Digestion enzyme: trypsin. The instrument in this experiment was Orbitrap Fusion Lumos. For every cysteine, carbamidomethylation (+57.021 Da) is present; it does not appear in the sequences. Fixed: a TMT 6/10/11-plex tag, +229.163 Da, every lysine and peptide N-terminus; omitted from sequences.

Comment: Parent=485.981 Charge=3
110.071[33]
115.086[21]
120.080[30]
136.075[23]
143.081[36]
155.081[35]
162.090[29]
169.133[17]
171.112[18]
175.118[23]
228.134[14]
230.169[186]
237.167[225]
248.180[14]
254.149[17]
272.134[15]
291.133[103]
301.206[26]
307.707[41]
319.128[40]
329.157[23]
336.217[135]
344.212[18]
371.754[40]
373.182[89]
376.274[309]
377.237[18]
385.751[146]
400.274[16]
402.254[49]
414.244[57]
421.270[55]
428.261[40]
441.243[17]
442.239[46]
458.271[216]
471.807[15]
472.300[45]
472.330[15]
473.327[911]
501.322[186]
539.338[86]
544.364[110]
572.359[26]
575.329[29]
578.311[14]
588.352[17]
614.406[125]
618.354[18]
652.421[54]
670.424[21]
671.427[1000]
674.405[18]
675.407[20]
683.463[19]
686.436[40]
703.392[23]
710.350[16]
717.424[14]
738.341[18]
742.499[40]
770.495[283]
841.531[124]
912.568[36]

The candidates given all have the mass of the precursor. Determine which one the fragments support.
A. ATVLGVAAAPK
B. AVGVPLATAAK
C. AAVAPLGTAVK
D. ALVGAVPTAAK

Answer: A
How many b and y ions does each candidate match? 13 for A, 3 for B, 2 for C and 3 for D.

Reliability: almost certain
Fragment matches: y1 376.27, y2 473.33, y2^2 237.17, y3 544.36, y5 686.44, b1 301.21, b2 402.25, b3 501.32, b4 614.41, b5 671.43, b6 770.50, b7 841.53, b8 912.57, a6 742.50, internal AA-28 115.09, internal AA 143.08, internal LG 171.11, internal GVA 228.13, whole tag 230.17